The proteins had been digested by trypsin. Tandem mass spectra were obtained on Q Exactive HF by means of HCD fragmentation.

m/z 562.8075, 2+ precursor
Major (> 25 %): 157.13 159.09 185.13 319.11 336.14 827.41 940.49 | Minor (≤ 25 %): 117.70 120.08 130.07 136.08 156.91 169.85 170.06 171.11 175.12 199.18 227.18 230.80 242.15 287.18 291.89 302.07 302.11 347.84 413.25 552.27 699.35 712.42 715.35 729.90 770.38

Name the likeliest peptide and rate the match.
AILGAFFTER, probability 0.99

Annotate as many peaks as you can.
120.08: imm F, 157.13: a2+, 175.12: y1+, 185.13: b2+, 242.15: internal LGA, 552.27: y4+, 699.35: y5+, 770.38: y6+, 827.41: y7+, 940.49: y8+

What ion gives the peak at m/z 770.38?
At m/z 770.38 the ion is y6+, which denotes the last 6 residues (AFFTER), charge 1+.

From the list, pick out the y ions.
y1, y4, y5, y6, y7 and y8.

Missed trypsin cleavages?
Count: 0.